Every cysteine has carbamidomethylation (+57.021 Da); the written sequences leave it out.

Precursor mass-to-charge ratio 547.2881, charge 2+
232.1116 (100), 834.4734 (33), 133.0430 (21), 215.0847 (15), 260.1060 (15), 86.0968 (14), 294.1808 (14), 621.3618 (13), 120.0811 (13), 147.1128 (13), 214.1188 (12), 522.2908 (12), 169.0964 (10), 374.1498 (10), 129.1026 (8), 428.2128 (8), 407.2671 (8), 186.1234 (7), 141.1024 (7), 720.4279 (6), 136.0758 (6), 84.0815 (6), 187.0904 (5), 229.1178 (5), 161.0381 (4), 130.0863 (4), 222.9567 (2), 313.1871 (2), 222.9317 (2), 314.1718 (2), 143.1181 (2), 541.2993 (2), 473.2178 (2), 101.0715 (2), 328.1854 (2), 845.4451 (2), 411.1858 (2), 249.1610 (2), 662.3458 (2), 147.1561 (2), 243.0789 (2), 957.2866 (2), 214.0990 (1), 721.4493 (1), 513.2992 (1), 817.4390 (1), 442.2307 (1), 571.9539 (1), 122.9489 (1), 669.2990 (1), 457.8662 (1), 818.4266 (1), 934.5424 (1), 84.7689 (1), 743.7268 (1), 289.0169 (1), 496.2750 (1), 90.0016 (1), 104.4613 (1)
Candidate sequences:
* CVNVVDLFK (almost certain, 99%)
Modified residues: only the fixed ones; Molecular formula: C49H80N12O14S; Backbone bonds with an ion: 7 of 8; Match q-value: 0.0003; From protein: Phosphoketolase (BJF96_g5862, A0A2J8DGH6)
Peaks accounted for:
| m/z | ion |
|---|---|
| 147.1128 | y1 |
| 294.1808 | y2 |
| 407.2671 | y3 |
| 522.2908 | y4 |
| 621.3618 | y5 |
| 720.4279 | y6 |
| 834.4734 | y7 |
| 260.1060 | b2 |
| 374.1498 | b3 |
| 473.2178 | b4 |
| 129.1026 | y1-H2O |
| 130.0863 | y1-NH3 |
| 817.4390 | y7-NH3 |
| 669.2990 | b6-H2O |
| 133.0430 | a1 |
| 232.1116 | a2 |
| 186.1234 | int. VN-CO |
| 214.1188 | int. VN |
| 229.1178 | int. DL |
| 313.1871 | int. VNV |
| 314.1718 | int. VVD |
| 328.1854 | int. VDL |
| 428.2128 | int. NVVD |
| 84.0815 | imm K-NH3 |
| 86.0968 | imm L/I |
| 120.0811 | imm F |

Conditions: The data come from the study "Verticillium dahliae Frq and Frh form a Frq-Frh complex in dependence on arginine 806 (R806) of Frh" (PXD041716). Organism of origin: Verticillium dahliae JR2. Sample conditions: strain: JR2; material: mycelium; medium: simulated xylem medium; time: 2 days; extract: GFP pull-down eluate. The digest was prepared with trypsin. Instrument used: Q Exactive HF. Fragment m/z values are singly charged equivalents where a charge could be assigned, and as recorded otherwise.